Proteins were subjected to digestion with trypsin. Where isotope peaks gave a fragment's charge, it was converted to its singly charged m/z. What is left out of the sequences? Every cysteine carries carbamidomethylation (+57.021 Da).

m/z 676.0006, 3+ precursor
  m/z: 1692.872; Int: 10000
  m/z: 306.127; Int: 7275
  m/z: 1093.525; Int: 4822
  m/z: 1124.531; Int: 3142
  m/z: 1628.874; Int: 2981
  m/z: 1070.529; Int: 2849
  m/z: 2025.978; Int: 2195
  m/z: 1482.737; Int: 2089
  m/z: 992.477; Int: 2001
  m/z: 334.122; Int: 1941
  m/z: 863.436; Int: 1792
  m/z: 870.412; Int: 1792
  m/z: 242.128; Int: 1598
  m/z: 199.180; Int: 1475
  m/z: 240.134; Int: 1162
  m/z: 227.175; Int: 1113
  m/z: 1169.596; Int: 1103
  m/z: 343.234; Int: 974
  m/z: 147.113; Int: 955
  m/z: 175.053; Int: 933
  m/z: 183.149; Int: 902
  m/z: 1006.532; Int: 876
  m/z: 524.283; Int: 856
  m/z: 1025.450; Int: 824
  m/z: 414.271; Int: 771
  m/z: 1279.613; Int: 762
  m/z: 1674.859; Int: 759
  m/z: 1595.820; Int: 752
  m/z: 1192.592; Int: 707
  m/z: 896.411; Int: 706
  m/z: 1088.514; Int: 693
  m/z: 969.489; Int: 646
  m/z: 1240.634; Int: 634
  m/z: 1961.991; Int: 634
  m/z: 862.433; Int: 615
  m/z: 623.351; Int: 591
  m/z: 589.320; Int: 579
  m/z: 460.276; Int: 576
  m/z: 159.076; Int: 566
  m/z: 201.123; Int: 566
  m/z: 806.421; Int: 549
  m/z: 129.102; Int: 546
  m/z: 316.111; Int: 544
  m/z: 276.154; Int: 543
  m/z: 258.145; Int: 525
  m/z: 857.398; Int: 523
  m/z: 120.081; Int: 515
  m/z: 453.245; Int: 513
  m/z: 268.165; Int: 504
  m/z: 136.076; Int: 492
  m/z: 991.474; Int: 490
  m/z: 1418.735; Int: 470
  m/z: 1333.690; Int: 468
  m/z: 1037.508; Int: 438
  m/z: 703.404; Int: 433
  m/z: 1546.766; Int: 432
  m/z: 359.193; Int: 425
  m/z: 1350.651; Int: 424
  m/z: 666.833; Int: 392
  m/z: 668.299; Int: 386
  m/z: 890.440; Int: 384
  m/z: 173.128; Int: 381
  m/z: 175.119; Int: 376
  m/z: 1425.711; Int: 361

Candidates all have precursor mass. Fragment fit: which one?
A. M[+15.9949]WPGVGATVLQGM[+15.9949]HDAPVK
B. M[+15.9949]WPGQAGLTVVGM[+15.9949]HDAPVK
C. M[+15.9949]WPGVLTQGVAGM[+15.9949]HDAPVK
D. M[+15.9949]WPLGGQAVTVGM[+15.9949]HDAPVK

Final answer: D, M[+15.9949]WPLGGQAVTVGM[+15.9949]HDAPVK. Tally of matched b and y ions: 7 for A, 10 for B, 7 for C and 14 for D.

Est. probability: 99%
Annotation:
y17	1692.872
a2	306.127
y17-CH4SO	1628.874
y10	1070.529
p	2025.978
y15	1482.737
b2	334.122
y8	870.412
internal-TVG-H2O	240.134
y11	1169.596
y3	343.234
y1	147.113
y10-CH4SO	1006.532
internal-PLGGQA	524.283
y4	414.271
y17-H2O	1674.859
y16	1595.820
y9	969.489
y12	1240.634
internal-VT	201.123
y1-H2O	129.102
b2-H2O	316.111
internal-TVG	258.145
b8	857.398
internal-PLGGQ	453.245
internal-PLG	268.165
y15-CH4SO	1418.735
internal-VT-CO	173.128
y14	1425.711